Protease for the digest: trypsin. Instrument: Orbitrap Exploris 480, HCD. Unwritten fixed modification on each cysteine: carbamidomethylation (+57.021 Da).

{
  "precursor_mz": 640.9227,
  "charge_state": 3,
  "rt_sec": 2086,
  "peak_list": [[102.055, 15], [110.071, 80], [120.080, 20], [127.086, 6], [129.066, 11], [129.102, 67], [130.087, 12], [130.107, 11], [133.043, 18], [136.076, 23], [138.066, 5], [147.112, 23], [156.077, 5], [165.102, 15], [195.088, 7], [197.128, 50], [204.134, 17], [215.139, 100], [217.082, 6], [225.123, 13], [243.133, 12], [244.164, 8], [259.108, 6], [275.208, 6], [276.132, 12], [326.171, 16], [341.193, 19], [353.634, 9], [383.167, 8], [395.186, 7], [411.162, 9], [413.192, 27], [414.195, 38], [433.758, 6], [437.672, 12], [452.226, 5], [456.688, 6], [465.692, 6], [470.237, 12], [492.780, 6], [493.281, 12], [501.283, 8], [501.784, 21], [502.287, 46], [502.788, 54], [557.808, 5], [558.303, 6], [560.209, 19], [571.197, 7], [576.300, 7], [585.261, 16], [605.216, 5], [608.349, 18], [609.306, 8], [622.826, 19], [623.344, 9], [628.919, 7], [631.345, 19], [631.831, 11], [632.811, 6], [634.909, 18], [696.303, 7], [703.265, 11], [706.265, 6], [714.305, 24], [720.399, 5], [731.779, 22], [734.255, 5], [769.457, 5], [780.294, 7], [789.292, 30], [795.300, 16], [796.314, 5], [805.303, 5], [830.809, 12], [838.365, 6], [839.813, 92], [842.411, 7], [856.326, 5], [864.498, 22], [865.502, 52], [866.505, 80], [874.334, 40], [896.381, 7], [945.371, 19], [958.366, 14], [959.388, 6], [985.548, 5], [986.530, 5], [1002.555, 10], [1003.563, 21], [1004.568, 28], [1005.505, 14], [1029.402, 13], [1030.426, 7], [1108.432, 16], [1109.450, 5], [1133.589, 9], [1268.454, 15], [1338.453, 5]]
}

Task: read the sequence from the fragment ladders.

Converting the precursor at m/z 640.9227 (3+) to neutral mass gives 1919.746 Da.

For the y series, read from the C-terminus and start from water plus a proton (19.018):
y1 147.112: +128.094 = K
y2 204.134: +57.022 = G
y3 341.193: +137.059 = H
y4 470.237: +129.044 = E
y5 585.261: +115.024 = D
y6 714.305: +129.044 = E
y7 874.334: +160.029 = C(+57.02)
y8 945.371: +71.037 = A
y9 1108.432: +163.061 = Y
y10 1268.454: +160.022 = C(+57.02)
Subtract the last y ion from the whole peptide (MH+): 652.30 = unidentified residues

These steps get as far as [652.30 Da]CYACEDEHGK, leaving the gaps open.

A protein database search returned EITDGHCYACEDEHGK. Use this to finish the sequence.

- EITDGH: calculated 652.282, observed 652.30
Its calculated mass is 1919.741 Da, and the precursor gives 1919.746.

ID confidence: 0.99
Fragment assignments:
- a2, 215.139
- y14^2, 839.813
- imm(H), 110.071
- y1-18, 129.102
- y7, 874.334
- y13^2, 789.292
- y6, 714.305
- imm(Y), 136.076
- y1, 147.112
- y12^2, 731.779
- y3, 341.193
- y8, 945.371
- y14^3, 560.209
- imm(C(cam)), 133.043
- y2, 204.134
- y5, 585.261
- b7-18, 795.300
- b3-18, 326.171
- y9, 1108.432
- y10, 1268.454
- a1, 102.055
- b8-18, 958.366
- b2-18, 225.123
- b9-18, 1029.402
- y14-18^2, 830.809
- y7^2, 437.672
- b2, 243.133
- y4, 470.237
- y1-17, 130.087
- y11^2, 703.265
- y1-18 iso1, 130.107
- int. TDGH, 411.162
- int. GH, 195.088
- int. TD, 217.082
- y7-18, 856.326
- y4-18, 452.226